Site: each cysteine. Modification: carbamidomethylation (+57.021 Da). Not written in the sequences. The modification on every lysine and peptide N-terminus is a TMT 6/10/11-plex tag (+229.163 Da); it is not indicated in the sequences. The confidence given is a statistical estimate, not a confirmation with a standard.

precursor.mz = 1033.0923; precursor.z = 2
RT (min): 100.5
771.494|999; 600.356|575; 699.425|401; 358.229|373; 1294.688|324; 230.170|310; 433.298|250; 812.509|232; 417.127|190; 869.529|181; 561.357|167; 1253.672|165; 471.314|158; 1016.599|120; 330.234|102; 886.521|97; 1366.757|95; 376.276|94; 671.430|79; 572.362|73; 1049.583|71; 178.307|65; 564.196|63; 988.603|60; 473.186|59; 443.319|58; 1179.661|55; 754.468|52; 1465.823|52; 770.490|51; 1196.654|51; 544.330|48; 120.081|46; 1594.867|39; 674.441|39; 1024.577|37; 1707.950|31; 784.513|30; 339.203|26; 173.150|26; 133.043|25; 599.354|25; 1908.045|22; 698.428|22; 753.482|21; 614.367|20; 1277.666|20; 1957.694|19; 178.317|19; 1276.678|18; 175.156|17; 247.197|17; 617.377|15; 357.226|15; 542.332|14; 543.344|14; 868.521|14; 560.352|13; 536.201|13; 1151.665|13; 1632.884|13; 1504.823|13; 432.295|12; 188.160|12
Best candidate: QIEVLGFYDPLQGK
Confidence: 99%
Modifications: only the fixed ones | Elemental formula: C91[13C]8H155N19[15N]2O26 | Calculated monoisotopic mass: 2064.1661 Da | Mass error: +1.9 ppm | Cleavages seen: 13 of 13 | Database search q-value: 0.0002 | Measured neutral mass: 2064.170 Da | Order not fixed by the main ion series: none
What each peak is: imm F (120.081), cleaved tag (230.170), a1 (330.234), internal PLQ (339.203), b1 (358.229), y1 (376.276), y2 (433.298), a2 (443.319), b2 (471.314), y3-18 (543.344), y3-17 (544.330), y3 (561.357), a3 (572.362), b3 (600.356), a4 (671.430), y4 (674.441), b4 (699.425), y5-17 (754.468), y5 (771.494), a5 (784.513), b5 (812.509), b6 (869.529), y6 (886.521), a7 (988.603), b7 (1016.599), parent-17^2 (1024.577), y7 (1049.583), a8 (1151.665), b8 (1179.661), y8 (1196.654), y9 (1253.672), b9-18 (1276.678), b9-17 (1277.666), b9 (1294.688), y10 (1366.757), y11 (1465.823), b11 (1504.823), y12 (1594.867), b12 (1632.884), y13 (1707.950)

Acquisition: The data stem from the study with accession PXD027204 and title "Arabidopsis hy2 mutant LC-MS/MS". The sample was prepared from Arabidopsis thaliana. The sample: strain: Col-4; material: seedlings; genotype: wild type; medium: half-strength Murashige and Skoog, 1% sucrose, agar; fraction: 5. Digestion was done with trypsin. Acquisition details: instrument Orbitrap Fusion Lumos, fragmentation HCD.